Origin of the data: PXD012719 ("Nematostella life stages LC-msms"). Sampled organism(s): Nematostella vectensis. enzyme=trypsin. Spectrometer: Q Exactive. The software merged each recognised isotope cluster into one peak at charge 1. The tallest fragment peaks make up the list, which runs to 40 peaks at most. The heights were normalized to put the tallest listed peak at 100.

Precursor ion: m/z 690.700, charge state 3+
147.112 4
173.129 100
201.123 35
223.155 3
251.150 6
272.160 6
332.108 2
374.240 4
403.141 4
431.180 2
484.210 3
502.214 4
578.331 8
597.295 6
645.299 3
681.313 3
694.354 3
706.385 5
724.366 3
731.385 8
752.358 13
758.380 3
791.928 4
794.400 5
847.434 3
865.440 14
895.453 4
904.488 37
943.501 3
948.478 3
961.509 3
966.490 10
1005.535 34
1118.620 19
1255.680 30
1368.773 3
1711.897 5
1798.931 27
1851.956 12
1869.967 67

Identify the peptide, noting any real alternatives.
{"SLASEDVLHITPTQGFNIK": "99%"}

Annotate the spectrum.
{"147.112": "y1 +K", "374.240": "y3 +NI", "578.331": "y5 +GF", "706.385": "y6 +Q", "904.488": "y8 +PT", "1005.535": "y9 +T", "1118.620": "y10 +I", "1255.680": "y11 +H", "1368.773": "y12 +L", "791.928": "y14(2+) +DV", "1711.897": "y15 +E", "1798.931": "y16 +S", "1869.967": "y17 +A", "201.123": "b2 +SL", "272.160": "b3 +A", "1851.956": "y17-H2O", "173.129": "a2", "223.155": "internal LH-CO", "251.150": "internal LH", "332.108": "internal SED", "431.180": "internal SEDV", "645.299": "internal PTQGFN"}

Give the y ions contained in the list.
y1, y3, y5, y6, y8, y9, y10, y11, y12, y14, y15, y16 and y17.

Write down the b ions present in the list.
b2 and b3.

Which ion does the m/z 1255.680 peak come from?
At m/z 1255.680 the ion is y11, which denotes the last 11 residues (HITPTQGFNIK), charge 1+.